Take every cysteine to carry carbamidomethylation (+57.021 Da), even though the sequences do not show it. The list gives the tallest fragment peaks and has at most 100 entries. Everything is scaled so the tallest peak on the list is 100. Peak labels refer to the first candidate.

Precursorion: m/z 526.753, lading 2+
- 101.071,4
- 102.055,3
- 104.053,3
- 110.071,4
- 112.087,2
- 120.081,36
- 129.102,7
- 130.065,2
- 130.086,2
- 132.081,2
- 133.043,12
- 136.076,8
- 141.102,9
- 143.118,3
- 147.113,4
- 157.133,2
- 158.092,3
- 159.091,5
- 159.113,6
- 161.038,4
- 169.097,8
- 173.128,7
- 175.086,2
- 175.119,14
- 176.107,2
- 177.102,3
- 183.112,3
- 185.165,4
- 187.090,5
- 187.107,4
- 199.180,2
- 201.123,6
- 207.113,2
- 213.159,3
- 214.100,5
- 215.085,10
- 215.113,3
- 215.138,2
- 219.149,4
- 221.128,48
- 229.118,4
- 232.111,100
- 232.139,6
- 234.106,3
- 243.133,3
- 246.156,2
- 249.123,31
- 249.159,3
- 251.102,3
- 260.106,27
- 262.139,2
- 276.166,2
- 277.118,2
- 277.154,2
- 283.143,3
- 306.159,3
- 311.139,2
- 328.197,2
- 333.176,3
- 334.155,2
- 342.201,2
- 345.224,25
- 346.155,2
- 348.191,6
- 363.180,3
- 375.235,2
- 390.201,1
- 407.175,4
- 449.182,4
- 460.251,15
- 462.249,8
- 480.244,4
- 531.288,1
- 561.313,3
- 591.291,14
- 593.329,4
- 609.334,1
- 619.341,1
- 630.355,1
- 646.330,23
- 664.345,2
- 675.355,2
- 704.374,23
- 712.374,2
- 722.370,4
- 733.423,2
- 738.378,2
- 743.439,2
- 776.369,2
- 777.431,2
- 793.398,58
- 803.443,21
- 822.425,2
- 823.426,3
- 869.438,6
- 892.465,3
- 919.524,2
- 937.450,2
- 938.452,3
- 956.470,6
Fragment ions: 175.119 y1 +R, 232.139 y2 +G, 345.224 y3 +L, 460.251 y4 +D, 646.330 y5 +W, 793.398 y6 +F, 892.465 y7 +V, 260.106 b2 +CV, 407.175 b3 +F, 158.092 y1-NH3, 215.113 y2-NH3, 328.197 y3-NH3, 776.369 y6-NH3, 133.043 a1, 232.111 a2, 201.123 internal-DL-CO, 229.118 internal-DL, 306.159 internal-FW-CO, 334.155 internal-FW, 449.182 internal-FWD, 112.087 imm. R-NH3, 120.081 imm. F, 159.091 imm. W
Peptide: CVFWDLGR
Estimated confidence: high
Calculated monoisotopic mass: 1051.4909 Da
Bonds covered: 7 of 7
Taxon: Homo sapiens
Measured neutral mass: 1051.491 Da
Order taken from the database: none

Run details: Species of origin: Homo sapiens. Experimental condition: method: strong cation exchange fractionation; extract: strong cation exchange peptide fraction; fraction: SCX fraction X. Digestion: trypsin. MS/MS fragmentation: HCD.